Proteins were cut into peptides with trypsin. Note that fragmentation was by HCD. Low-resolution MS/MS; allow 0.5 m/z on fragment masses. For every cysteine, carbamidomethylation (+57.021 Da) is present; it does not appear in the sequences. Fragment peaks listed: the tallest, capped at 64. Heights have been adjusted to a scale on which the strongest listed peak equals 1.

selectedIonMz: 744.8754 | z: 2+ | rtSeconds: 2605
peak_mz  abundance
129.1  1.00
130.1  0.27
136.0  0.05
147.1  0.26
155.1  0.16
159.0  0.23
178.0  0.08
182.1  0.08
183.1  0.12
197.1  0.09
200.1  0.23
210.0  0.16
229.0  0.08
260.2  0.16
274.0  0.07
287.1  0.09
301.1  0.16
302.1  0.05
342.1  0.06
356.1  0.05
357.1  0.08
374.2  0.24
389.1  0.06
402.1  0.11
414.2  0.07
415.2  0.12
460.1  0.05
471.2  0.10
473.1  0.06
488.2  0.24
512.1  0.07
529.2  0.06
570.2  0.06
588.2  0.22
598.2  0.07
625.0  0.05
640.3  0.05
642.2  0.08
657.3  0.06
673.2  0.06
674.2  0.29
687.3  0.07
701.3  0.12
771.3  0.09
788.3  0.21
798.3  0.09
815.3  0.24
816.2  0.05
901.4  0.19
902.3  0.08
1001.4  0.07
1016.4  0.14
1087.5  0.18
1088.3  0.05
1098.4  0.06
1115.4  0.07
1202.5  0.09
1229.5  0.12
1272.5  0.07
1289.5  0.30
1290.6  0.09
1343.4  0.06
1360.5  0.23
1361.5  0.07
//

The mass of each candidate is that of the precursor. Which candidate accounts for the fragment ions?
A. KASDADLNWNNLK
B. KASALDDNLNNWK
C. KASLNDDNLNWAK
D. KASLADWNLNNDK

Option A, KASDADLNWNNLK. How many b and y ions match? 22 for A, 11 for B, 7 for C and 7 for D.

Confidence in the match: 0.99
Annotated peaks: y(1)-H2O (129.1), y(1) (147.1), immonium W (159.0), b(2)-H2O (182.1), b(2)-NH3 (183.1), b(2) (200.1), y(2) (260.2), b(3) (287.1), y(3)-H2O (356.1), y(3)-NH3 (357.1), y(3) (374.2), b(4) (402.1), y(4)-NH3 (471.2), b(5) (473.1), y(4) (488.2), b(6)-H2O (570.2), b(6) (588.2), y(5)-NH3 (657.3), a(7) (673.2), y(5) (674.2), b(7) (701.3), y(6)-NH3 (771.3), y(6) (788.3), b(8)-NH3 (798.3), b(8) (815.3), b(8) iso1 (816.2), y(7) (901.4), y(7) iso1 (902.3), b(9) (1001.4), y(8) (1016.4), y(9) (1087.5), y(9) iso1 (1088.3), b(10)-NH3 (1098.4), b(10) (1115.4), y(10) (1202.5), b(11) (1229.5), y(11)-NH3 (1272.5), y(11) (1289.5), y(11) iso1 (1290.6), y(12) (1360.5), y(12) iso1 (1361.5)